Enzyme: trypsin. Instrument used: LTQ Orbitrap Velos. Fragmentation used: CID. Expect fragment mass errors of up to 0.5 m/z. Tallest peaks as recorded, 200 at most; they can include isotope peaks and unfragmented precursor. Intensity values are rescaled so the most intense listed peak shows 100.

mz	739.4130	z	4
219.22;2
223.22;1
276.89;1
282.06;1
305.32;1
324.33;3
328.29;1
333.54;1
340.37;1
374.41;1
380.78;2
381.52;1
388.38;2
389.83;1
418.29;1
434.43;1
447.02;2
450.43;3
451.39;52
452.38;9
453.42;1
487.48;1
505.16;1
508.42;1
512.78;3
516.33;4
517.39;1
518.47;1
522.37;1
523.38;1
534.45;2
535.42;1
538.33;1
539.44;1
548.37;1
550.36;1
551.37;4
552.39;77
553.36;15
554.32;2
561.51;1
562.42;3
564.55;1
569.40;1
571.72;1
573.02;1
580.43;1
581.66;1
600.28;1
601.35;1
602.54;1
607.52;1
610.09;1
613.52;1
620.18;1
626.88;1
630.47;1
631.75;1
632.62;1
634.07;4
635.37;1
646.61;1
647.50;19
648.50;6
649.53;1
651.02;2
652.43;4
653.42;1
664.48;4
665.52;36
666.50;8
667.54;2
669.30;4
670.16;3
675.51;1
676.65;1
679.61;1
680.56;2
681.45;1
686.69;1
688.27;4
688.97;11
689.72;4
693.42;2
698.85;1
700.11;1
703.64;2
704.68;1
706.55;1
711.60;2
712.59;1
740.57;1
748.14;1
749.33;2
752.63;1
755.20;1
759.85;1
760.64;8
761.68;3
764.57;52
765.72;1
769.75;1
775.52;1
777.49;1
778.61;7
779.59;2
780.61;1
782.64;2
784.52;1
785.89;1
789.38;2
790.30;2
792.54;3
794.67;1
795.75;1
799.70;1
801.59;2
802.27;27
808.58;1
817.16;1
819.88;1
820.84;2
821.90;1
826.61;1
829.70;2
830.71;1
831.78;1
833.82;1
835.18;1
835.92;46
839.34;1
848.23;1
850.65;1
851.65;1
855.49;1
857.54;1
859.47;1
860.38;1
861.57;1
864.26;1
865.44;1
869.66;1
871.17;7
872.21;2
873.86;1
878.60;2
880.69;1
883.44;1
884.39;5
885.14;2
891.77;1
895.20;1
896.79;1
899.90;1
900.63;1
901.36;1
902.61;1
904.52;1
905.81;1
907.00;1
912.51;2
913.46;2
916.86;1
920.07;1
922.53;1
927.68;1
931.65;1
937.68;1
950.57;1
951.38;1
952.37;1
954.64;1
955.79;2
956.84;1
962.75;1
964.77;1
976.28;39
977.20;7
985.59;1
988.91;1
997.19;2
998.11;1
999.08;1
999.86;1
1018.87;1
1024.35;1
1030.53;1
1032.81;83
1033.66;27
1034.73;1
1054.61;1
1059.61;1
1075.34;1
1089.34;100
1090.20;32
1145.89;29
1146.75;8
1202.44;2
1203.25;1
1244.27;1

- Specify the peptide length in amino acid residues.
  Number of residues: 20.

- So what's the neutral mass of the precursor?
  2953.623 Da, from (m/z − 1.00728) × 4.

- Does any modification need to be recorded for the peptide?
  Yes. Mods: an iTRAQ 8-plex tag on the N-terminus and an iTRAQ 8-plex tag on K20.

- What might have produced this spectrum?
  (+304.21)-EGSDVYEENLHYPLLLILTK(+304.21), 99%

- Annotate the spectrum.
  451.39 is y1, 452.38 is y1 13C, 534.45 is y2-H2O, 552.39 is y2, 553.36 is y2 13C, 647.50 is y3-H2O, 665.52 is y3, 666.50 is y3 13C, 760.64 is y4-H2O, 761.68 is y4-H2O 13C, 778.61 is y4, 779.59 is y4 13C, 789.38 is b11(2+), 792.54 is b5, 871.17 is b12(2+), 976.28 is b14(2+), 1032.81 is b15(2+), 1089.34 is b16(2+), 1145.89 is b17(2+), 1202.44 is b18(2+)

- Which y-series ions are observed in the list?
  y1, y2, y3 and y4.